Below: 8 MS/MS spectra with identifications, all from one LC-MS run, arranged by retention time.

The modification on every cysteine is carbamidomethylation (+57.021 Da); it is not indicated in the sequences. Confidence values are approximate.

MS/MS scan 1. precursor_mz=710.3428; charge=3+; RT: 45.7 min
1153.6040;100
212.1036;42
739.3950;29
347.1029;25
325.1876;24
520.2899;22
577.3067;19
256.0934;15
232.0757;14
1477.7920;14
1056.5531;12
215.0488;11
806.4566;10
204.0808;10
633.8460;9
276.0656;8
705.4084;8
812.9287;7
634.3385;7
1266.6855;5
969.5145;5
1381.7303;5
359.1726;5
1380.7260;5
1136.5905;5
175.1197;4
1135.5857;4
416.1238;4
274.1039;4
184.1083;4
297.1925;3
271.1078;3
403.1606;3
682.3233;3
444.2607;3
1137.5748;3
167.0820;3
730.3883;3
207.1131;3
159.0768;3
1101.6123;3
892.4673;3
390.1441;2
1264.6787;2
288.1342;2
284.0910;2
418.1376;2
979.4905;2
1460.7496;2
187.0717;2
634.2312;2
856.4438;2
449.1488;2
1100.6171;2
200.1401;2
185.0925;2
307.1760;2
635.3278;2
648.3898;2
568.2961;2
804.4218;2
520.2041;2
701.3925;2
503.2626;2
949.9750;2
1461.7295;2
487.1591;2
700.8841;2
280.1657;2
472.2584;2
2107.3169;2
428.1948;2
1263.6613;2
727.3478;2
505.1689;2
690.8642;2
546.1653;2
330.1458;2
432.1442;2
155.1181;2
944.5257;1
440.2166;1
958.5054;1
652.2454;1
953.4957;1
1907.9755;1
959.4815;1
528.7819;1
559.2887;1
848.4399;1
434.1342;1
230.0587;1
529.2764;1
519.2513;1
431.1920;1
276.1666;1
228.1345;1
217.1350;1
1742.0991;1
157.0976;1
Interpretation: ACDASFPNLPSYTGKPFTR (99%)
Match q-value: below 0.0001; Residues whose order the peaks leave open: A1-C2, P16-F17
Annotation:
- 175.1197: y1
- 276.1666: y2
- 520.2899: y4
- 648.3898: y5
- 705.4084: y6
- 806.4566: y7
- 969.5145: y8
- 1056.5531: y9
- 528.7819: y9++
- 1153.6040: y10
- 577.3067: y10++
- 1266.6855: y11
- 633.8460: y11++
- 1380.7260: y12
- 690.8642: y12++
- 1477.7920: y13
- 739.3950: y13++
- 812.9287: y14++
- 856.4438: y15++
- 232.0757: b2
- 347.1029: b3
- 418.1376: b4
- 505.1689: b5
- 652.2454: b6
- 503.2626: y4-NH3
- 1135.5857: y10-H2O
- 1136.5905: y10-NH3
- 568.2961: y10-H2O++
- 1460.7496: y13-NH3
- 730.3883: y13-H2O++
- 804.4218: y14-NH3++
- 487.1591: b5-H2O
- 634.2312: b6-H2O
- 204.0808: a2
- 390.1441: a4
- 157.0976: int PS-CO
- 159.0768: int AS
- 167.0820: int PS-H2O
- 184.1083: int PN-CO
- 185.0925: int PS
- 187.0717: int DA
- 200.1401: int NL-CO
- 212.1036: int PN
- 228.1345: int NL
- 256.0934: int DAS-H2O
- 274.1039: int DAS
- 276.0656: int CD
- 325.1876: int PNL
- 359.1726: int FPN
- 434.1342: int CDAS
- 472.2584: int FPNL
- 1381.7303: y12 isotope

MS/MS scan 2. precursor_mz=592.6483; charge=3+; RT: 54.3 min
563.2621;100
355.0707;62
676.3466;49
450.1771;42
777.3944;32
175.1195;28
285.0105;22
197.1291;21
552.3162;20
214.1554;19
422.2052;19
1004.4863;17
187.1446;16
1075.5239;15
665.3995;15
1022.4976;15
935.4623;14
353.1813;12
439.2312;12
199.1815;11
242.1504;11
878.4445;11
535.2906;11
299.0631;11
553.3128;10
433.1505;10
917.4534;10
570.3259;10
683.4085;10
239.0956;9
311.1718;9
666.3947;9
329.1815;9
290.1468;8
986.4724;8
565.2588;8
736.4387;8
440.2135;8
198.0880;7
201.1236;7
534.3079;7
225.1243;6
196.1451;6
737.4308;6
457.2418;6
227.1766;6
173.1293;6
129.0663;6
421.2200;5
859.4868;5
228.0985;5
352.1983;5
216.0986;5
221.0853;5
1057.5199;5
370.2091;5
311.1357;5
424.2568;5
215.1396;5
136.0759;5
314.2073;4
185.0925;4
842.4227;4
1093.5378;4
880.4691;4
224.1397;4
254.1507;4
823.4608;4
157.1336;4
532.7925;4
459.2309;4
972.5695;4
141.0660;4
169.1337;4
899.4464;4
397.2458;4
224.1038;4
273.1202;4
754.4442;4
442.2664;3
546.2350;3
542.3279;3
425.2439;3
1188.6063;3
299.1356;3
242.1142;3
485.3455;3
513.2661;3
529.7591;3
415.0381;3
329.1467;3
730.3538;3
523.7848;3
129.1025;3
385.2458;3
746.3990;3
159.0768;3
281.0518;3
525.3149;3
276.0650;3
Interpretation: QIQSLLASGTTILCDR (99%)
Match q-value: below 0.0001; Residues whose order the peaks leave open: Q1-I2
Annotation:
- 175.1195: y1
- 290.1468: y2
- 450.1771: y3
- 563.2621: y4
- 676.3466: y5
- 777.3944: y6
- 878.4445: y7
- 935.4623: y8
- 1022.4976: y9
- 1093.5378: y10
- 242.1504: b2
- 370.2091: b3
- 457.2418: b4
- 570.3259: b5
- 683.4085: b6
- 754.4442: b7
- 273.1202: y2-NH3
- 433.1505: y3-NH3
- 546.2350: y4-NH3
- 917.4534: y8-H2O
- 459.2309: y8-H2O++
- 1004.4863: y9-H2O
- 1075.5239: y10-H2O
- 1188.6063: y11-H2O
- 224.1397: b2-H2O
- 225.1243: b2-NH3
- 352.1983: b3-H2O
- 353.1813: b3-NH3
- 439.2312: b4-H2O
- 440.2135: b4-NH3
- 552.3162: b5-H2O
- 665.3995: b6-H2O
- 736.4387: b7-H2O
- 214.1554: a2
- 542.3279: a5
- 141.0660: int AS-H2O
- 159.0768: int AS
- 173.1293: int SL-CO
- 187.1446: int TI-CO
- 197.1291: int TI-H2O
- 198.0880: int QS-H2O
- 199.1815: int LL-CO
- 201.1236: int SL
- 215.1396: int TI
- 216.0986: int QS
- 227.1766: int LL
- 276.0650: int CD
- 311.1718: int IQS-H2O
- 314.2073: int SLL
- 329.1815: int IQS
- 385.2458: int SLLA
- 442.2664: int IQSL

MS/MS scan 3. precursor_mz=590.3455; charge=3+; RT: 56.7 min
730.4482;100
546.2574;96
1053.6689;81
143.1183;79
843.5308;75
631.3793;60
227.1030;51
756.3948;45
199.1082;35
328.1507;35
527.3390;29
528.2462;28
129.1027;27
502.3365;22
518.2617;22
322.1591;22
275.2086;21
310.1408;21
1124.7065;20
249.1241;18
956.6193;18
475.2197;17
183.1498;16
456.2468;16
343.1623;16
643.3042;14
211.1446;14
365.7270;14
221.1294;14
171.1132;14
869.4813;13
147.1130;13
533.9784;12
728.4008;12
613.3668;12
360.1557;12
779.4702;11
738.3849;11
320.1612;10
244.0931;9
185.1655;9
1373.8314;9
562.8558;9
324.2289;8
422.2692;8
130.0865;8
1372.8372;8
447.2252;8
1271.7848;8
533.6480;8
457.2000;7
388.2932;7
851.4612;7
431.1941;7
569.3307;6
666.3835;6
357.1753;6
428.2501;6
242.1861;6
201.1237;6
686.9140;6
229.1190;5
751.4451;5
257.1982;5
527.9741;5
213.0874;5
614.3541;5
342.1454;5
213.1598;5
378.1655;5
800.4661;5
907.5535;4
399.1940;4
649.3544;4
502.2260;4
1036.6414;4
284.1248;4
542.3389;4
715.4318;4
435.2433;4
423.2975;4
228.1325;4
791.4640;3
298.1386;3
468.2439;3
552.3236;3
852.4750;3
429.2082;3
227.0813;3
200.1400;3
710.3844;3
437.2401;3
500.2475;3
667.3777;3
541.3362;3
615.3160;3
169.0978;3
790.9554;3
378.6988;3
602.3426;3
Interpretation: GLPETFAPLLVENIKK (99%)
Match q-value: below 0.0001; Residues whose order the peaks leave open: G1-L2, P3-E4
Annotation:
- 147.1130: y1
- 275.2086: y2
- 388.2932: y3
- 502.3365: y4
- 631.3793: y5
- 730.4482: y6
- 365.7270: y6++
- 843.5308: y7
- 422.2692: y7++
- 956.6193: y8
- 1053.6689: y9
- 527.3390: y9++
- 1124.7065: y10
- 562.8558: y10++
- 1271.7848: y11
- 686.9140: y12++
- 533.6480: y14+++
- 171.1132: b2
- 129.1027: y1-H2O
- 130.0865: y1-NH3
- 257.1982: y2-H2O
- 613.3668: y5-H2O
- 614.3541: y5-NH3
- 1036.6414: y9-NH3
- 790.9554: y14-H2O++
- 143.1183: a2
- 169.0978: int AP
- 183.1498: int LP-CO
- 185.1655: int LV-CO
- 199.1082: int PE-CO
- 201.1237: int VE-CO
- 211.1446: int LP
- 213.1598: int LV
- 221.1294: int TF-CO
- 227.1030: int PE
- 229.1190: int VE
- 242.1861: int IK
- 244.0931: int EN
- 249.1241: int TF
- 310.1408: int PET-H2O
- 320.1612: int TFA
- 324.2289: int PLL
- 328.1507: int PET
- 343.1623: int VEN
- 357.1753: int ENI
- 360.1557: int ETF-H2O
- 378.1655: int ETF
- 423.2975: int PLLV
- 456.2468: int LVEN
- 475.2197: int PETF
- 546.2574: int PETFA
- 666.3835: int PLLVEN
- 533.9784: y14+++ isotope
- 791.4640: y14-H2O++ isotope

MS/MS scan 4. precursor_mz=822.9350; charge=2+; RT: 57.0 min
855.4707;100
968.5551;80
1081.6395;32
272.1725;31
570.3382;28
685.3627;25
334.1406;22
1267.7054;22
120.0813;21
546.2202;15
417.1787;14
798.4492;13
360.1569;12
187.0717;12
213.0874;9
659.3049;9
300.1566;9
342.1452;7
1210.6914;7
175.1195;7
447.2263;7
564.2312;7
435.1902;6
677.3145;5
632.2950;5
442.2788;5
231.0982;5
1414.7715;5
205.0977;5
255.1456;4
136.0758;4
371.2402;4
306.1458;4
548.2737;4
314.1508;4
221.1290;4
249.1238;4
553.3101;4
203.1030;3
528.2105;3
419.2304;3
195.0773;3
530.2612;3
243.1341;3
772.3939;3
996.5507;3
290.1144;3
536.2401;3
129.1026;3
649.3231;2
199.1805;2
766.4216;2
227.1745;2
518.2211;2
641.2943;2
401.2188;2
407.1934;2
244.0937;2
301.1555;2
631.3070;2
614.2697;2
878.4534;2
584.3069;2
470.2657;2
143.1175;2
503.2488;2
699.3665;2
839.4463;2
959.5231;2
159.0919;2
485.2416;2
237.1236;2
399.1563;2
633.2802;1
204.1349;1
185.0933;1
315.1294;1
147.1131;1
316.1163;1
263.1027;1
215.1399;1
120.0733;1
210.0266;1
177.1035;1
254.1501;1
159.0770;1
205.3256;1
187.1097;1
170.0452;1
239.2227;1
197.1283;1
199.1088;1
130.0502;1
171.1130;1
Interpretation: ETFGEILGIDQAVPR (99%)
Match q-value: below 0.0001; Residues whose order the peaks leave open: E1-T2
Annotation:
- 175.1195: y1
- 272.1725: y2
- 371.2402: y3
- 442.2788: y4
- 570.3382: y5
- 685.3627: y6
- 798.4492: y7
- 855.4707: y8
- 968.5551: y9
- 1081.6395: y10
- 1210.6914: y11
- 1267.7054: y12
- 1414.7715: y13
- 231.0982: b2
- 435.1902: b4
- 564.2312: b5
- 677.3145: b6
- 255.1456: y2-NH3
- 553.3101: y5-NH3
- 419.2304: y8-H2O++
- 213.0874: b2-H2O
- 360.1569: b3-H2O
- 417.1787: b4-H2O
- 546.2202: b5-H2O
- 659.3049: b6-H2O
- 772.3939: b7-H2O
- 203.1030: a2
- 407.1934: a4
- 536.2401: a5
- 649.3231: a6
- 143.1175: int LG-CO
- 159.0770: int GE-CO
- 171.1130: int LG
- 177.1035: int FG-CO
- 187.0717: int GE
- 197.1283: int VP
- 199.1805: int IL-CO
- 205.0977: int FG
- 215.1399: int EI-CO
- 221.1290: int TF-CO
- 227.1745: int IL
- 243.1341: int EI
- 244.0937: int DQ
- 249.1238: int TF
- 300.1566: int GEI
- 306.1458: int TFG
- 315.1294: int DQA
- 334.1406: int FGE
- 447.2263: int FGEI
- 120.0813: imm. F

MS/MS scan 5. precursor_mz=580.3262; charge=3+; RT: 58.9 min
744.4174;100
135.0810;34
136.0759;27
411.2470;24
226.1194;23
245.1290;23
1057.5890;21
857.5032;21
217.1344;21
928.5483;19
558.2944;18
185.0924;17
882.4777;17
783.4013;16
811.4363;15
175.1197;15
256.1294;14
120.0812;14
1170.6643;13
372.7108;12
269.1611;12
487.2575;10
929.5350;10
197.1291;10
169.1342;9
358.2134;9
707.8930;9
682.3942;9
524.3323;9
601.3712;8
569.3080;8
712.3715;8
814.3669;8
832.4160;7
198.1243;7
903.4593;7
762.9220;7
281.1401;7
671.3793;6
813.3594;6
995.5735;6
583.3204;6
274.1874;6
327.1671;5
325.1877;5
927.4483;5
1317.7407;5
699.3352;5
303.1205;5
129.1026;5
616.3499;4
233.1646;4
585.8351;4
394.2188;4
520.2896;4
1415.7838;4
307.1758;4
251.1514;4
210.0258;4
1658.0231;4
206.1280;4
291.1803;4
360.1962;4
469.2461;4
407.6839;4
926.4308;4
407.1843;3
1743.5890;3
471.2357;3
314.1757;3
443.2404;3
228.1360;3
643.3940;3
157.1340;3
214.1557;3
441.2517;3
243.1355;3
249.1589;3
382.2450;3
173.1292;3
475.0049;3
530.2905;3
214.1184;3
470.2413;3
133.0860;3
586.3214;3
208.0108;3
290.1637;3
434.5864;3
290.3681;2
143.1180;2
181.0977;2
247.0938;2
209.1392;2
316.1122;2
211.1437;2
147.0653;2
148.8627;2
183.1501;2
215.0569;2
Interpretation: VPQPFLEAIYGIHVR (99%)
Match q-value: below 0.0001; Residues whose order the peaks leave open: V1-P2
Annotation:
- 175.1197: y1
- 274.1874: y2
- 411.2470: y3
- 206.1280: y3++
- 524.3323: y4
- 291.1803: y5++
- 744.4174: y6
- 372.7108: y6++
- 857.5032: y7
- 928.5483: y8
- 1057.5890: y9
- 1170.6643: y10
- 585.8351: y10++
- 1317.7407: y11
- 707.8930: y12++
- 197.1291: b2
- 325.1877: b3
- 569.3080: b5
- 682.3942: b6
- 811.4363: b7
- 882.4777: b8
- 995.5735: b9
- 394.2188: y3-NH3
- 520.2896: y9-H2O++
- 762.9220: y13-H2O++
- 307.1758: b3-H2O
- 169.1342: a2
- 198.1243: int PQ-CO
- 217.1344: int PF-CO
- 226.1194: int PQ
- 243.1355: int LE
- 245.1290: int PF
- 251.1514: int IH
- 358.2134: int PFL
- 470.2413: int PQPF
- 471.2357: int YGIH
- 487.2575: int PFLE
- 558.2944: int PFLEA
- 671.3793: int PFLEAI
- 712.3715: int PQPFLE
- 120.0812: imm. F
- 136.0759: imm. Y

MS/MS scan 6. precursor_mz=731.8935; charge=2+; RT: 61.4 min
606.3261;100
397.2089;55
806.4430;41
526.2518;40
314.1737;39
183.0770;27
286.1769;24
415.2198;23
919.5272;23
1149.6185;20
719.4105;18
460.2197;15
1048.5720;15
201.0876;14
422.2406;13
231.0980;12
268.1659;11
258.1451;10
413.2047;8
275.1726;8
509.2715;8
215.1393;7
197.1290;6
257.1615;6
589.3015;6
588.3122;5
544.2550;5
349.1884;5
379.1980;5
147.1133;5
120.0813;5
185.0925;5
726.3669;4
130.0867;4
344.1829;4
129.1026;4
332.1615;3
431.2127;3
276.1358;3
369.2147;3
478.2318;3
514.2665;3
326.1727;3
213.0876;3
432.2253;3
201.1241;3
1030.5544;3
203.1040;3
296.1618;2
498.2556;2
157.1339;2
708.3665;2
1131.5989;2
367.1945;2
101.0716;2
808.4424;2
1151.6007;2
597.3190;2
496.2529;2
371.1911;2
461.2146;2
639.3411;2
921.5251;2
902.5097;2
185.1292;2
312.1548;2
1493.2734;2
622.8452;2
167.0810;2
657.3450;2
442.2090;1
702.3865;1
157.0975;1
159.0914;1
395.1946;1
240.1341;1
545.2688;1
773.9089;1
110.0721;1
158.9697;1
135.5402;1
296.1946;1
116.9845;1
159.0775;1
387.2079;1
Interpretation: (ac)-SALTEISLPSFQK (99%)
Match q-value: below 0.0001; Residues whose order the peaks leave open: S1-A2
Annotation:
- 147.1133: y1
- 275.1726: y2
- 422.2406: y3
- 509.2715: y4
- 606.3261: y5
- 719.4105: y6
- 806.4430: y7
- 919.5272: y8
- 1048.5720: y9
- 1149.6185: y10
- 201.0876: b2
- 314.1737: b3
- 415.2198: b4
- 657.3450: b6
- 129.1026: y1-H2O
- 130.0867: y1-NH3
- 257.1615: y2-H2O
- 258.1451: y2-NH3
- 588.3122: y5-H2O
- 589.3015: y5-NH3
- 702.3865: y6-NH3
- 1030.5544: y9-H2O
- 1131.5989: y10-H2O
- 622.8452: y11-H2O++
- 183.0770: b2-H2O
- 296.1618: b3-H2O
- 397.2089: b4-H2O
- 526.2518: b5-H2O
- 639.3411: b6-H2O
- 726.3669: b7-H2O
- 286.1769: a3
- 157.0975: int PS-CO
- 157.1339: int AL-CO
- 167.0810: int PS-H2O
- 185.0925: int PS
- 185.1292: int AL
- 197.1290: int LT-H2O
- 201.1241: int IS
- 203.1040: int TE-CO
- 213.0876: int TE-H2O
- 215.1393: int LT
- 231.0980: int TE
- 276.1358: int FQ
- 326.1727: int LTE-H2O
- 332.1615: int PSF
- 344.1829: int LTE
- 431.2127: int TEIS
- 460.2197: int PSFQ
- 101.0716: imm. Q
- 120.0813: imm. F

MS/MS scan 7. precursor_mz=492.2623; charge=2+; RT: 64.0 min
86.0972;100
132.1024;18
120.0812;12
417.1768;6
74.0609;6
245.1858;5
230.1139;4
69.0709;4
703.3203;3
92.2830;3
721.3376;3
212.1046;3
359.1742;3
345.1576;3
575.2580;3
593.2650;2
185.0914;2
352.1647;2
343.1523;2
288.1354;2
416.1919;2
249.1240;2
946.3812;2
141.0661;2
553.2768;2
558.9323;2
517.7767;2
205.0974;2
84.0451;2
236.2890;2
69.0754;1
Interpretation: QTFGFGTIL (90%)
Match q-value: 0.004; Residues whose order the peaks leave open: Q1-T2, F3-T7
Annotation:
- 132.1024: y1
- 245.1858: y2
- 230.1139: b2
- 212.1046: b2-H2O
- 359.1742: b3-H2O
- 416.1919: b4-H2O
- 417.1768: b4-NH3
- 721.3376: b7-H2O
- 205.0974: int FG
- 249.1240: int TF
- 352.1647: int FGF
- 74.0609: imm. T
- 84.0451: imm. Q-NH3
- 86.0972: imm. L/I
- 120.0812: imm. F

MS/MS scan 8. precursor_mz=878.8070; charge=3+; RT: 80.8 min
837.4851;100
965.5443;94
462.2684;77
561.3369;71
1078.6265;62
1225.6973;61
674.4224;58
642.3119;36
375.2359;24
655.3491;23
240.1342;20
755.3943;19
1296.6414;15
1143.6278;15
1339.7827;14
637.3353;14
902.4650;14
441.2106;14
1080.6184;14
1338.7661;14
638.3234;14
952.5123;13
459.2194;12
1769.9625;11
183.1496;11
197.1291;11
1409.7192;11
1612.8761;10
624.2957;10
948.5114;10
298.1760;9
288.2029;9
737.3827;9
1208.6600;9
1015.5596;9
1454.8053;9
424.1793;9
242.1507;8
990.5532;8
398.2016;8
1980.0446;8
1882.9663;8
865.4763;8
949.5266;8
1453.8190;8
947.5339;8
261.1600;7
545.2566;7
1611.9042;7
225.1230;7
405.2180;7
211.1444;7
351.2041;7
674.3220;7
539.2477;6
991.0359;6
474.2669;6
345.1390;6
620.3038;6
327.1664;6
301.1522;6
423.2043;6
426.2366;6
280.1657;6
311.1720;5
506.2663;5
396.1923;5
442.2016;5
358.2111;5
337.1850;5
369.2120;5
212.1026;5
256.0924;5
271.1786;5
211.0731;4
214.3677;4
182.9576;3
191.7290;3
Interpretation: ASVSNPVPLSAGTDLFLQYLVSSLR (99%)
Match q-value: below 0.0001; Residues whose order the peaks leave open: A1-N5, P6-V7, P8-L9, G12-T13, L24-R25
Annotation:
- 288.2029: y2
- 375.2359: y3
- 462.2684: y4
- 561.3369: y5
- 674.4224: y6
- 837.4851: y7
- 965.5443: y8
- 1078.6265: y9
- 1225.6973: y10
- 1338.7661: y11
- 1453.8190: y12
- 1611.9042: y14
- 1769.9625: y16
- 1980.0446: y18
- 990.5532: y18++
- 459.2194: b5
- 655.3491: b7
- 865.4763: b9
- 952.5123: b10
- 1296.6414: b14
- 1409.7192: b15
- 271.1786: y2-NH3
- 358.2111: y3-NH3
- 947.5339: y8-H2O
- 948.5114: y8-NH3
- 474.2669: y8-H2O++
- 1208.6600: y10-NH3
- 240.1342: b3-H2O
- 327.1664: b4-H2O
- 441.2106: b5-H2O
- 442.2016: b5-NH3
- 539.2477: b6-NH3
- 637.3353: b7-H2O
- 638.3234: b7-NH3
- 183.1496: int PL-CO
- 197.1291: int PV
- 211.1444: int PL
- 212.1026: int NP
- 242.1507: int LQ
- 261.1600: int LF
- 280.1657: int PLS-H2O
- 298.1760: int PLS
- 301.1522: int VSN
- 311.1720: int NPV
- 345.1390: int AGTD
- 369.2120: int PLSA
- 398.2016: int VSNP
- 426.2366: int PLSAG

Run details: Source species: Fusarium graminearum. The study characterises heat shock-induced stress granule-like structures in the wheat pathogen Fusarium graminearum, using purification followed by RNA-seq and proteomics. Proteins in the stress granule-enriched fraction were compared with whole-cell lysate under heat shock to find putative stress granule components, such as the mRNA export factor FgYra1. Experimental condition: extract: stress granule-enriched fraction. Digested with trypsin. MS/MS acquired on Q Exactive.